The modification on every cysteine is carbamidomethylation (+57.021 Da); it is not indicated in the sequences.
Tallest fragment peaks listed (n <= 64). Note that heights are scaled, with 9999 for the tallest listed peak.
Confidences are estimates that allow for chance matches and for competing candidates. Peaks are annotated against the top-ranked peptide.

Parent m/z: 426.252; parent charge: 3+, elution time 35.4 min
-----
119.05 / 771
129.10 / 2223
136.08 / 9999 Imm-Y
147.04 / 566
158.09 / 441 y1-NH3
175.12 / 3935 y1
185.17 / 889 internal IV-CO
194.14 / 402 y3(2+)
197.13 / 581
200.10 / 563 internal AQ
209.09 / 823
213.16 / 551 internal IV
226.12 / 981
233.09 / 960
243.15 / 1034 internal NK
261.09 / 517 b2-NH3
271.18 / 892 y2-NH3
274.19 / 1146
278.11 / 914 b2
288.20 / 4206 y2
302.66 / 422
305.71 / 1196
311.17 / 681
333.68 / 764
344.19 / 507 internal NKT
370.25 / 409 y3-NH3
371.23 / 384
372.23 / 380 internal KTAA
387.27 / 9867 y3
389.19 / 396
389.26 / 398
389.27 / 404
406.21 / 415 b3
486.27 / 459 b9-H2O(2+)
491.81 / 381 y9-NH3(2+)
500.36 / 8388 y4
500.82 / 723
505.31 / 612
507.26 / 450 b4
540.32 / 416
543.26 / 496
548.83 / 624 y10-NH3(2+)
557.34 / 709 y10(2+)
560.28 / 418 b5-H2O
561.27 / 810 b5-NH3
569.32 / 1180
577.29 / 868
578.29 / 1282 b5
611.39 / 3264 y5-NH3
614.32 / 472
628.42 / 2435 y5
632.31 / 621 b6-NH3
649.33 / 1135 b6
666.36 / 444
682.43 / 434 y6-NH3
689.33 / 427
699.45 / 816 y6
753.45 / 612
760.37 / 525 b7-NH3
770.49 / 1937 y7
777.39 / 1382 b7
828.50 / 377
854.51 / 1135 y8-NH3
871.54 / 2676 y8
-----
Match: YNKTAAQIVLR
Confidence in the match: 99%
Calculated monoisotopic mass: 1275.7299 Da | Explained intensity: 77% | Organism: Homo sapiens | Order taken from the database: none

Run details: Sample: Homo sapiens. Proteins were proteolysed with trypsin. The technique used to fragment the peptides was HCD.